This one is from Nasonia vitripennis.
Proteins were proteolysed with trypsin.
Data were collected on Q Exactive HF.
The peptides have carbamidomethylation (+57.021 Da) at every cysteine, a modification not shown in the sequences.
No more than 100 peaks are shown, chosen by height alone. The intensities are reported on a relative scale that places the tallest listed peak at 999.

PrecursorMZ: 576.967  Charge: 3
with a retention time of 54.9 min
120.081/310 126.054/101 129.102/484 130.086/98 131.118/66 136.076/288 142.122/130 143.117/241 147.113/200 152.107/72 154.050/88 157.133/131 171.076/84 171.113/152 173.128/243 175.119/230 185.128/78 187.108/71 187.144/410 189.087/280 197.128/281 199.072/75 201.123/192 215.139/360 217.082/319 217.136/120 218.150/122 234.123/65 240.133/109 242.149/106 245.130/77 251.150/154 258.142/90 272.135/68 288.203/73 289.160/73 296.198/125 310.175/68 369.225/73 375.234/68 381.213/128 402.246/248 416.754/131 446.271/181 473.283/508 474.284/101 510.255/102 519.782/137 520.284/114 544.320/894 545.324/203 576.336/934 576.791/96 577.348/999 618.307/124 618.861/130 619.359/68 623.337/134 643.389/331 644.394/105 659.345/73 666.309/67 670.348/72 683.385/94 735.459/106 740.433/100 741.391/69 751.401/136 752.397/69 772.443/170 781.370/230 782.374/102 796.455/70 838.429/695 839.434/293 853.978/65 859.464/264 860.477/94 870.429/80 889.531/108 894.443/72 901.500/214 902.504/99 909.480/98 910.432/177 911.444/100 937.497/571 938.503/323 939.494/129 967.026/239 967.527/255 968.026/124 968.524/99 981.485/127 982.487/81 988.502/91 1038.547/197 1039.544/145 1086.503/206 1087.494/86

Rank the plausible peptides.
DKALQNAESEVAALNR
Probability correct: 98%
Could also be: n/a

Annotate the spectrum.
175.12 [y1]; 242.15 [VAA internal]; 272.14 [y2-NH3]; 289.16 [y2]; 402.25 [y3]; 473.28 [y4]; 474.28 [y4 isotope]; 544.32 [y5]; 545.32 [y5 isotope]; 643.39 [y6]; 644.39 [y6 isotope]; 670.35 [b6]; 741.39 [b7]; 859.46 [y8]; 870.43 [b8]; 988.50 [y9]; 1086.50 [b10]

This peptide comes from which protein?
Tropomyosin (A0A7M7HC38), residues 75 to 90 (shared; other genes: 13).

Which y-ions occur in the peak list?
y1, y2, y3, y4, y5, y6, y8 and y9.

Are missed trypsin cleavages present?
The sequence shows 1: after K2.